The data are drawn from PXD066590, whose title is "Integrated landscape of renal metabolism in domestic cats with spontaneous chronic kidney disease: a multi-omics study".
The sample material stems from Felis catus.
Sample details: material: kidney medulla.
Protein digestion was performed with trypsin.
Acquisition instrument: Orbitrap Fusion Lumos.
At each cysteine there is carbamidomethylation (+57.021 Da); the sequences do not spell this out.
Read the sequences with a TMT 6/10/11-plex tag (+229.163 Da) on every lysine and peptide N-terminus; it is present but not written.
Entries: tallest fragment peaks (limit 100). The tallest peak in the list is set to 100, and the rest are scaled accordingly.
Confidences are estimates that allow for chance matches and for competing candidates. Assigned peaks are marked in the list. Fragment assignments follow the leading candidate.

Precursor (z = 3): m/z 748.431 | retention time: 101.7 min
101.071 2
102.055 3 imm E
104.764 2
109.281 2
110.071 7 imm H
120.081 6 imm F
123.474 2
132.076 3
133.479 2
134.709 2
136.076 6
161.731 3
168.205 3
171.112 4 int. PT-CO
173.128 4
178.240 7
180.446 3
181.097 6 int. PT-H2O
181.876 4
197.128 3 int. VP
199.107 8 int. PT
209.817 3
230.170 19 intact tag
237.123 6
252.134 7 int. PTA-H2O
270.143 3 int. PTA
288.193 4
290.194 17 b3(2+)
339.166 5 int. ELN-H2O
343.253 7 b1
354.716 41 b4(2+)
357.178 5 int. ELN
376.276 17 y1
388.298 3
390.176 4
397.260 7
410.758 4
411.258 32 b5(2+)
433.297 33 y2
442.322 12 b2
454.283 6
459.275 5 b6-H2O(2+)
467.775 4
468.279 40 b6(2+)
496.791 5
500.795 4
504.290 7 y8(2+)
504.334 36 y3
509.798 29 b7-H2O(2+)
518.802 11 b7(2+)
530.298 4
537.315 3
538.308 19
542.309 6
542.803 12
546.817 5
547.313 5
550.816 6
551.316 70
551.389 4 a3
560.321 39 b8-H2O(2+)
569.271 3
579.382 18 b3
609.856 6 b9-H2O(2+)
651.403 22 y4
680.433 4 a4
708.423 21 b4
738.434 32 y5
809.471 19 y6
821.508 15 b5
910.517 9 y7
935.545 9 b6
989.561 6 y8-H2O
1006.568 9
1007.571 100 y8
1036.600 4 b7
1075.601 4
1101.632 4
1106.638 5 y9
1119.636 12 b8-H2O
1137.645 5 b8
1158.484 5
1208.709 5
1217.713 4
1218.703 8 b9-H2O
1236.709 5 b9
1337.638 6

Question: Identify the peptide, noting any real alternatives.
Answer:
1. IVHELNTTVPTASFAGK: 0.99

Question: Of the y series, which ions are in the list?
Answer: y1, y2, y3, y4, y5, y6, y7, y8 and y9.

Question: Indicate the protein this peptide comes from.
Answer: Protein MIX23 (MIX23, A0ABI7YVS9), residues 36 to 52.

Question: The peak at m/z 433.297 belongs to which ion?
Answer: The signal at m/z 433.297 is annotated y2: the last 2 residues (GK), charge 1+.